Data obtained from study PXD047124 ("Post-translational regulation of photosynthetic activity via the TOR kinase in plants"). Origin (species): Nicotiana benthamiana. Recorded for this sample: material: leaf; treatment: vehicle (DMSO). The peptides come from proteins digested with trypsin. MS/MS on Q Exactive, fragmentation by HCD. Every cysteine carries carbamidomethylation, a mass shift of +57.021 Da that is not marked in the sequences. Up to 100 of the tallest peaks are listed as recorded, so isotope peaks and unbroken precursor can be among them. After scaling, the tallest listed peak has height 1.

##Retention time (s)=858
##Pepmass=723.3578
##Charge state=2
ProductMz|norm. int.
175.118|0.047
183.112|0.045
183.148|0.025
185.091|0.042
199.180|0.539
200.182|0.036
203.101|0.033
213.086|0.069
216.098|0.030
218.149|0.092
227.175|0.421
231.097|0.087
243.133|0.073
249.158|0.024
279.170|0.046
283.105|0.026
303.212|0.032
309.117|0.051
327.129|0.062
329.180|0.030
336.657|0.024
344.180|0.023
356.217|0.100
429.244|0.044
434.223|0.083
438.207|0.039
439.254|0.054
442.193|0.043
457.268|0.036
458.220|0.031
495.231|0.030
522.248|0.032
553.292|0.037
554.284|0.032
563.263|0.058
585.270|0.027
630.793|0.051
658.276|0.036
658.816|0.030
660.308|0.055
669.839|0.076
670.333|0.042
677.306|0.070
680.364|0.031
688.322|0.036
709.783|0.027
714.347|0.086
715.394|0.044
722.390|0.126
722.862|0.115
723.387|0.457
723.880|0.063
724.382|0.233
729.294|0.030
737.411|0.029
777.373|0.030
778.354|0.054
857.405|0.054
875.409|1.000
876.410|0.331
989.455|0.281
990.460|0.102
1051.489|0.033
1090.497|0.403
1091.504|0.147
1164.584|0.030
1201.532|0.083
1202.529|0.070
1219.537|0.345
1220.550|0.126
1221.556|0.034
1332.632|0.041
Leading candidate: LLETNPTNESQ(deam)AK (95%)
Calculated monoisotopic mass: 1444.7046 Da | Precursor error: -2.4 ppm | Cleavages seen: 10 of 12 | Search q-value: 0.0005 | Stretches of unproven order: S10-Q11, A12-K13
Fragment ions: 218.15 [y2], 434.22 [y4], 563.26 [y5], 677.31 [y6], 778.35 [y7], 875.41 [y8], 438.21 [y8++], 989.46 [y9], 495.23 [y9++], 1090.50 [y10], 1219.54 [y11], 1332.63 [y12], 227.18 [b2], 356.22 [b3], 457.27 [b4], 329.18 [y3-H2O], 857.41 [y8-H2O], 1201.53 [y11-H2O], 439.25 [b4-H2O], 553.29 [b5-H2O], 554.28 [b5-NH3], 199.18 [a2], 714.35 [p-H2O++], 203.10 [internal-ET-CO], 213.09 [internal-ET-H2O], 216.10 [internal-TN], 231.10 [internal-ET], 243.13 [internal-LE], 344.18 [internal-LET], 442.19 [internal-ETNP], 458.22 [internal-LETN], 200.18 [a2 M+1], 876.41 [y8 M+1], 990.46 [y9 M+1], 1091.50 [y10 M+1], 1202.53 [y11-H2O M+1], 1220.55 [y11 M+1], 1221.56 [y11 M+2]